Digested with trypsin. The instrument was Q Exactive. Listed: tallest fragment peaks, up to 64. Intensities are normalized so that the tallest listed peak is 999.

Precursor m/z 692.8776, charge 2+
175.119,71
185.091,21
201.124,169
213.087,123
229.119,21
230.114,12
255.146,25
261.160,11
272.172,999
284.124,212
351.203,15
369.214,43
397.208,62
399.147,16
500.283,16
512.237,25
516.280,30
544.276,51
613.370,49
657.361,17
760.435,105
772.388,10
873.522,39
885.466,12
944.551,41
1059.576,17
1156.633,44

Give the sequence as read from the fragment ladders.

The neutral mass calculated from the precursor m/z 692.8776 and charge 2+ is 1383.741 Da.

We read the y series from the C-terminus, starting from water plus a proton (19.018):
y1 175.119: +156.101 = R
y2 272.172: +97.053 = P
y4 500.283: +228.111 = a gap consistent with D + L/I, or E + V, or M + P
y5 613.370: +113.087 = L/I
y6 760.435: +147.065 = F
y7 873.522: +113.087 = L/I
y8 944.551: +71.029 = A
y9 1059.576: +115.025 = D
y10 1156.633: +97.057 = P
Remaining mass between the last y ion and MH+: 228.11 = a gap consistent with D + L/I, or E + V

b series, read from the N-terminus, starting from a proton (1.007):
b2 229.119: +228.112 = a gap consistent with D + L/I, or E + V, or M + P
b(n) 512.237: +283.118 = a gap consistent with P + W
b(n) 772.388: +260.151 = a gap consistent with F + L/I
b(n) 885.466: +113.078 = L/I

What the steps support is [gap 228.112]PDALFL[gap 228.111]PR; they leave the rest open. Any L could be I.

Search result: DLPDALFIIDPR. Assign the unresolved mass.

228.112: DL, 228.111 by calculation
228.111: ID, 228.111 by calculation
Total: 1383.740 Da calculated, 1383.741 Da from the precursor.

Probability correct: 99%
Fragment matches:
272.172	y2
284.124	internal PDA
201.124	a2
213.087	internal PD
760.435	y6
175.119	y1
397.208	internal LPDA
544.276	internal PDALF
613.370	y5
1156.633	y10
944.551	y8
873.522	y7
255.146	y2-NH3
512.237	b5
185.091	internal PD-CO
229.119	b2
1059.576	y9
657.361	internal PDALFI
500.283	y4
885.466	b8
261.160	internal LF
772.388	b7